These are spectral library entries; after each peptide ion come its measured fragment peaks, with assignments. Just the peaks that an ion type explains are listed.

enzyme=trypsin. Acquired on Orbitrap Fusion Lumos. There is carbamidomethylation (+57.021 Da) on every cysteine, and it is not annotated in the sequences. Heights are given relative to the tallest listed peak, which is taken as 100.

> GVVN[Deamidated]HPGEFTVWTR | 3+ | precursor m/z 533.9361
157.0972: 14.33 [b2]; 159.0918: 16.61 [imm W]; 173.1286: 7.50 [int. TV-CO]; 175.1190: 19.80 [y1]; 201.1233: 5.18 [int. TV];
225.0985: 4.48 [int. N[Deamidated]H-CO]; 235.1185: 5.51 [int. HP]; 253.0937: 17.94 [int. N[Deamidated]H]; 276.1674: 7.51 [y2]; 284.1245: 4.15 [int. PGE];
352.1622: 32.25 [int. VN[Deamidated]H]; 462.2460: 47.05 [y3]; 480.2567: 5.24 [a5]; 508.2513: 7.28 [b5]; 546.7781: 11.14 [y9²⁺];
561.3151: 26.64 [y4]; 606.3029: 50.78 [y10-H2O²⁺]; 615.3069: 9.46 [y10²⁺]; 662.3610: 20.10 [y5]; 672.8187: 5.92 [y11²⁺];
713.3483: 9.44 [b13²⁺]; 722.3547: 21.00 [y12²⁺]; 791.3702: 12.78 [b8]; 809.4297: 9.92 [y6]; 995.4910: 19.97 [y8];
1021.4729: 11.10 [b10-H2O]; 1039.4830: 4.30 [b10]; 1074.5354: 9.88 [y9-H2O]; 1092.5453: 100.00 [y9]
Probability: 98%

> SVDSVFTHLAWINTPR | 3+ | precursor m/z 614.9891
157.1331: 6.81 [int. LA-CO]; 159.0915: 29.44 [imm W]; 159.1126: 100.00 [a2]; 169.0970: 15.55 [b2-H2O]; 175.1188: 11.32 [y1];
185.1286: 10.30 [int. LA]; 187.1077: 24.95 [b2]; 272.1721: 8.45 [y2]; 284.1252: 8.94 [b3-H2O]; 386.1827: 6.56 [int. FTH];
487.2630: 15.17 [y4]; 529.2756: 7.18 [b10²⁺]; 554.3057: 10.49 [y9²⁺]; 600.3477: 13.01 [y5]; 678.3596: 8.06 [y11²⁺];
786.4277: 22.74 [y6]; 828.9308: 18.41 [y14²⁺]; 857.4665: 48.07 [y7]; 970.5434: 28.74 [y8]; 1107.6068: 19.37 [y9];
1208.6538: 11.69 [y10]
Probability: 99%